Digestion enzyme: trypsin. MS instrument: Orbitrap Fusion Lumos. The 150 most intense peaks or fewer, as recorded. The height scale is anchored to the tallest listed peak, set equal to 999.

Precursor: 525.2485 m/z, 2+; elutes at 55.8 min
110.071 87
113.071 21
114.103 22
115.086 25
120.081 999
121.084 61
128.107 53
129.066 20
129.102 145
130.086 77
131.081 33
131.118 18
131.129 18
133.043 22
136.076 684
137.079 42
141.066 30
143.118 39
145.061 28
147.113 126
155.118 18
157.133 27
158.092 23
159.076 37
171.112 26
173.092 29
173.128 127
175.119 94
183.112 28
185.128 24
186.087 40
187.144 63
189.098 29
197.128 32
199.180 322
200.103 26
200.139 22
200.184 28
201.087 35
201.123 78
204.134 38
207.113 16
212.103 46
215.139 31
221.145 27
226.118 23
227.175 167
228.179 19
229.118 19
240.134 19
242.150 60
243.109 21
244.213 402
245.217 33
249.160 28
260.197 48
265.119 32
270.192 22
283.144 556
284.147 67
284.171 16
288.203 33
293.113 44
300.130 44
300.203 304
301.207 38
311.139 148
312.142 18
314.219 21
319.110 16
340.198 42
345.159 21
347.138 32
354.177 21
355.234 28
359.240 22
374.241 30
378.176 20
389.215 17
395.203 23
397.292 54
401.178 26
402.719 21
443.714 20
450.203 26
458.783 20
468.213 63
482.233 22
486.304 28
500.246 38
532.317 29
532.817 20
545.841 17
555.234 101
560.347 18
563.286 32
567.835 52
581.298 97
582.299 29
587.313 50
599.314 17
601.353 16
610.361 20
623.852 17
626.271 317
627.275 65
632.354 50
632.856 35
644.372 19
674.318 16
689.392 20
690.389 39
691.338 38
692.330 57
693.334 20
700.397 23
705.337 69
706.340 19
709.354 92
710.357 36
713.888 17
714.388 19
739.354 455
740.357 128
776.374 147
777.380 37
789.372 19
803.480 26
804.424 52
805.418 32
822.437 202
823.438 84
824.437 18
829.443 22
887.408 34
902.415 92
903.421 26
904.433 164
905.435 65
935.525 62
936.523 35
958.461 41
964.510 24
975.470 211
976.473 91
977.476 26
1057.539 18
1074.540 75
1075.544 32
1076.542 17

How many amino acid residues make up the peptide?
Its length is 8 residues.

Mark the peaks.
175.119 y1, 395.203 y3, 555.234 y4, 626.271 y5, 739.354 y6, 902.415 y7, 311.139 b2, 158.092 y1-NH3, 378.176 y3-NH3, 283.144 a2, 345.159 int. LAC(cam), 120.081 imm. F, 133.043 imm. C(cam), 136.076 imm. Y, 121.084 imm. F 13C, 137.079 imm. Y 13C, 284.147 a2 13C, 312.142 b2 13C, 627.275 y5 13C, 740.357 y6 13C, 903.421 y7 13C

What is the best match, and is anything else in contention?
{"FYLAC(cam)YGR": 0.99}